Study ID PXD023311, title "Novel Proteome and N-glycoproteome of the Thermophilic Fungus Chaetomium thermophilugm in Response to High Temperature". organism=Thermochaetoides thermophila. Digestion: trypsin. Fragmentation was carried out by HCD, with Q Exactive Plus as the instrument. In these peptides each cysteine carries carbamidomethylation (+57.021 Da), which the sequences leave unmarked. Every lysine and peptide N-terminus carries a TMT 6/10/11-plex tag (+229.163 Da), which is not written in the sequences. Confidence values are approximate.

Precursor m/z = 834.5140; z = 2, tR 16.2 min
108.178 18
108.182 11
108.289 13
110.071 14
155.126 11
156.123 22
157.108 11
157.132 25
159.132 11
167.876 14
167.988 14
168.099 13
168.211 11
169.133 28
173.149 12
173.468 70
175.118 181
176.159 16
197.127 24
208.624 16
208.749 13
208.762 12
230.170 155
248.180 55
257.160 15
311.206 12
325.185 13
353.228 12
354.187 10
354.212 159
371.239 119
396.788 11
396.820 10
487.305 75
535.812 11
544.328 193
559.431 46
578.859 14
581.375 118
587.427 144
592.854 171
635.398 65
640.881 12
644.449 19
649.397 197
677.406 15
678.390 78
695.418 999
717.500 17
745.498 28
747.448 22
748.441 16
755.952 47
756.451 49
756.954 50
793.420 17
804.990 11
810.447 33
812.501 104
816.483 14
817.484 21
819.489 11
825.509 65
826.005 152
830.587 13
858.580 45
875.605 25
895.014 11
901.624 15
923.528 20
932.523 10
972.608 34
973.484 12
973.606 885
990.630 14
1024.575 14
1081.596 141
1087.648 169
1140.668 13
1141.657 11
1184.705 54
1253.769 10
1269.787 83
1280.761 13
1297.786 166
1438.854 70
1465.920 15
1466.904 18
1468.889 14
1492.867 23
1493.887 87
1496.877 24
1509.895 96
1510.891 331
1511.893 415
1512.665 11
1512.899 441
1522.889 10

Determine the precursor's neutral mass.
Taking the proton mass 1.00728 off the m/z and then multiplying by 2 gives 1667.013 Da.

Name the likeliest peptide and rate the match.
- KGTLDNPIPVR	99%

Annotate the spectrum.
y1-H2O 157.108, internal PV-CO 169.133, y1 175.118, internal PV 197.127, tag ion 230.170, y2-NH3 257.160, internal NPI 325.185, y3-H2O 353.228, y3-NH3 354.212, y3 371.239, b5^2 487.305, b6-NH3^2 535.812, b6^2 544.328, a1 559.431, y5 581.375, b1 587.427, b7^2 592.854, b8-NH3^2 640.881, b2 644.449, b8^2 649.397, y6-NH3 678.390, y6 695.418, a3 717.500, b3 745.498, y7-NH3 793.420, y7 810.447, precursor-H2O^2 825.509, precursor-NH3^2 826.005, a4 830.587, b4 858.580, y8 923.528, b5 973.606, y9 1024.575, y10 1081.596, b6 1087.648, b7 1184.705, a8 1269.787, b8-NH3 1280.761, b8 1297.786

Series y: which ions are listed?
y1, y3, y5, y6, y7, y8, y9 and y10.

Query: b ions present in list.
b1, b2, b3, b4, b5, b6, b7 and b8.